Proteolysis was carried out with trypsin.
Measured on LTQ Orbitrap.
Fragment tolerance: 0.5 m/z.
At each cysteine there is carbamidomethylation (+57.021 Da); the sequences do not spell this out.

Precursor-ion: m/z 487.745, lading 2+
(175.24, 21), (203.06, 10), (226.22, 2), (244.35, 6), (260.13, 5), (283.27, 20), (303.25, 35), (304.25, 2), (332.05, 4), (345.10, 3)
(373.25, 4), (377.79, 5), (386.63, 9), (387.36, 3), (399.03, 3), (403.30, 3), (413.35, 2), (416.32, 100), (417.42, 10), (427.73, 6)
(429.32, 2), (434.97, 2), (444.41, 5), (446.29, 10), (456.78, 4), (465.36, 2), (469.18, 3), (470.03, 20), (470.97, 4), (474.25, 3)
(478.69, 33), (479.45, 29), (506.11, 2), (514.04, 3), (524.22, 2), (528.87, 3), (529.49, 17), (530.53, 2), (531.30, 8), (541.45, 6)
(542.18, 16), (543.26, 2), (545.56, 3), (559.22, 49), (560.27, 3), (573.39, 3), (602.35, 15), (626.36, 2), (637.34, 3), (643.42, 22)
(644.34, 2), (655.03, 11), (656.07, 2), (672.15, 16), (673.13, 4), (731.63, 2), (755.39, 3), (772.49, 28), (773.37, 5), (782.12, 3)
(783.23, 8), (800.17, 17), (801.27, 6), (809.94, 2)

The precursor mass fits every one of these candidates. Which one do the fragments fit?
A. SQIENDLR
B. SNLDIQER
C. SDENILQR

It's C: SDENILQR. Counting the matched b and y ions gives 4 for A, 8 for B and 14 for C.

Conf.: 99%
Annotation:
y3 416.32
b5 559.22
y2 303.25
precursor-H2O 2+ 478.69
y6 772.49
y5 643.42
y1 175.24
y4 529.49
b6 672.15
b5-NH3 542.18
y3 isotope 417.42
b4 446.29
b2 203.06
y6 2+ 386.63
a5 531.30
y6 isotope 773.37
b3 332.05
b6 isotope 673.13
b5 isotope 560.27
y6-NH3 755.39
b4-NH3 429.32
b5-NH3 isotope 543.26
y4 isotope 530.53